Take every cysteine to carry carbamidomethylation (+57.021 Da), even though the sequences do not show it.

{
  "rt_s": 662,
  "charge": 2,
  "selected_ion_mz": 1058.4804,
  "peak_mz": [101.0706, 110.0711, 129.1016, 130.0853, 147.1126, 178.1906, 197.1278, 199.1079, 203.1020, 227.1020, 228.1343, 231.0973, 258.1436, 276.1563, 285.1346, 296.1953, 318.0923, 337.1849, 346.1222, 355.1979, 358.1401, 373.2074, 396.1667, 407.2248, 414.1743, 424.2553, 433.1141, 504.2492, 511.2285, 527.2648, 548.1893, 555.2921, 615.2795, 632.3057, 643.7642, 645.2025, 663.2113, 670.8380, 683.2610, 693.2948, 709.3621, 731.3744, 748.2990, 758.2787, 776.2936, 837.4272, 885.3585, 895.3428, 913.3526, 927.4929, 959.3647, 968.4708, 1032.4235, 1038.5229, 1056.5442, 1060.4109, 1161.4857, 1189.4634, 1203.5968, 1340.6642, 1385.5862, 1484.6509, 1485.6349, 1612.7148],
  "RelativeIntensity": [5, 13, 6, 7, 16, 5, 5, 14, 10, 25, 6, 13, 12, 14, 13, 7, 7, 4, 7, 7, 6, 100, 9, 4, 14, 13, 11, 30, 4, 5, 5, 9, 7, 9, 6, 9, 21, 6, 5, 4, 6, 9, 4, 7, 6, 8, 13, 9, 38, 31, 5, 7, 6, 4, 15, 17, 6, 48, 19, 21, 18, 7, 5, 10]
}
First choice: TEDSDDIHFEPVVQMPEK (0.99)
Modifications: none; Monoisotopic mass: 2114.9467 Da; Mass error: -0.2 ppm; Share of listed intensity explained: 92%; Cleavages seen: 15 of 17; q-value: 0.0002
Fragment assignments: 373.2074 = y3; 1189.4634 = b10; 913.3526 = b8; 927.4929 = y8; 504.2492 = y4; 227.1020 = int EP; 663.2113 = b6; 1340.6642 = y11; 1203.5968 = y10; 1385.5862 = b12; 1060.4109 = b9; 147.1126 = y1; 1056.5442 = y9; 276.1563 = y2; 199.1079 = int EP-CO; 414.1743 = int HFE; 285.1346 = int HF; 110.0711 = immonium H; 424.2553 = int PVVQ; 885.3585 = a8; 231.0973 = b2; 258.1436 = y2-H2O; 1612.7148 = b14; 203.1020 = a2; 632.3057 = y5; 396.1667 = int HFE-H2O; 645.2025 = b6-H2O; 895.3428 = b8-H2O; 555.2921 = int PVVQM; 731.3744 = y6; 758.2787 = b7-H2O; 615.2795 = y5-NH3; 1484.6509 = b13; 130.0853 = y1-NH3; 296.1953 = int PVV; 318.0923 = int DSD; 355.1979 = y3-H2O; 346.1222 = b3; 776.2936 = b7; 129.1016 = y1-H2O; 643.7642 = b11 2+; 358.1401 = int MPE; 228.1343 = int VQ; 670.8380 = y11 2+; 1032.4235 = a9; 548.1893 = b5; 101.0706 = immonium Q; 527.2648 = int IHFE; 197.1278 = int PV; 748.2990 = a7; 1038.5229 = y9-H2O; 693.2948 = b12 2+; 511.2285 = int HFEP

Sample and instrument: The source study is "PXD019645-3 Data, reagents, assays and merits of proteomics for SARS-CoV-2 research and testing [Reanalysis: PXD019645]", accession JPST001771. Protease used: trypsin. Note that the instrument was Orbitrap Fusion Lumos.